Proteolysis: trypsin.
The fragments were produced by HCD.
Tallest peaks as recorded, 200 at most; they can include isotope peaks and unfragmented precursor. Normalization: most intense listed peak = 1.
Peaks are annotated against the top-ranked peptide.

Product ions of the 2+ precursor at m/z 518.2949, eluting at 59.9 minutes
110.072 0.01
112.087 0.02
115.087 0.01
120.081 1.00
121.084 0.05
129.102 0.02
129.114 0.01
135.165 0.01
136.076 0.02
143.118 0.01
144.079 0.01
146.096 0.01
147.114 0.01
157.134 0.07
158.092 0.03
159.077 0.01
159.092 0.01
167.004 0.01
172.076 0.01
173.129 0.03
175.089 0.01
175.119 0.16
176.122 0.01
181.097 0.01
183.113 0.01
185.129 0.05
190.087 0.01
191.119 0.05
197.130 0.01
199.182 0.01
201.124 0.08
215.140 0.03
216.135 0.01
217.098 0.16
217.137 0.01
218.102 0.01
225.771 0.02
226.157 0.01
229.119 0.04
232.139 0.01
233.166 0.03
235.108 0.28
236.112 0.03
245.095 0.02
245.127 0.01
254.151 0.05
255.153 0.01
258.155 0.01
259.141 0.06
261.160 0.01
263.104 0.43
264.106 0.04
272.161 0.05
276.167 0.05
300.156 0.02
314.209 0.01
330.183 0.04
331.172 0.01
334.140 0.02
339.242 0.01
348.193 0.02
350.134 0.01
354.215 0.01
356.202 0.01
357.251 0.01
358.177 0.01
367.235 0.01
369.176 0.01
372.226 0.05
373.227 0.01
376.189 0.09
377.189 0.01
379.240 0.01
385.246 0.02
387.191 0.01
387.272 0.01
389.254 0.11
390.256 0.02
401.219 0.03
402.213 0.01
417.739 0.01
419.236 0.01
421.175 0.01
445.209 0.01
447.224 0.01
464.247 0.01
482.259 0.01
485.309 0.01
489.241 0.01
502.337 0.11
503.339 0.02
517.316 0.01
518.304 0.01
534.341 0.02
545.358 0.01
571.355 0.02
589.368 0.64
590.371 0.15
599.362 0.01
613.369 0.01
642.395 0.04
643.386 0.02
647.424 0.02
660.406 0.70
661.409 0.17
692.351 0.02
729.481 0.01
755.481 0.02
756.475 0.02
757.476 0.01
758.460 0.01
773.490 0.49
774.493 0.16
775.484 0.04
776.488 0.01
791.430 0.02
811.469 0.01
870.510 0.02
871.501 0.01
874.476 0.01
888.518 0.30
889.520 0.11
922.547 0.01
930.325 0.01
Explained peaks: 112.087 = imm R-NH3 | 120.081 = imm F | 121.084 = imm F+i | 129.114 = imm R | 157.134 = internal LA-CO | 158.092 = y1-NH3 | 159.077 = internal AS | 173.129 = internal SI-CO | 175.119 = y1 | 176.122 = y1+i | 183.113 = internal SI-H2O | 185.129 = internal LA | 197.130 = internal LT-H2O | 201.124 = internal SI | 215.140 = internal LT | 229.119 = internal DL | 235.108 = a2 | 236.112 = a2+i | 245.095 = b2-H2O | 254.151 = internal LAS-H2O | 255.153 = internal LAS-H2O+i | 258.155 = y2-H2O | 259.141 = y2-NH3 | 263.104 = b2 | 264.106 = b2+i | 272.161 = internal LAS | 276.167 = y2 | 300.156 = internal DLA | 314.209 = internal SIL | 348.193 = a3 | 358.177 = b3-H2O | 372.226 = y3-NH3 | 373.227 = y3-NH3+i | 376.189 = b3 | 377.189 = b3+i | 385.246 = internal LASI | 387.191 = internal DLAS | 389.254 = y3 | 390.256 = y3+i | 447.224 = b4 | 485.309 = y4-NH3 | 502.337 = y4 | 503.339 = y4+i | 571.355 = y5-H2O | 589.368 = y5 | 590.371 = y5+i | 642.395 = y6-H2O | 660.406 = y6 | 661.409 = y6+i | 755.481 = y7-H2O | 773.490 = y7 | 774.493 = y7+i | 870.510 = y8-H2O | 888.518 = y8 | 889.520 = y8+i
Sequence: FDLASILTR
Probability: 99%
PTMs: none | Molecular formula: C47H78N12O14 | Monoisotopic mass: 1034.5760 Da | Intensity explained: 86% | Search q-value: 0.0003 | Residues whose order the peaks leave open: none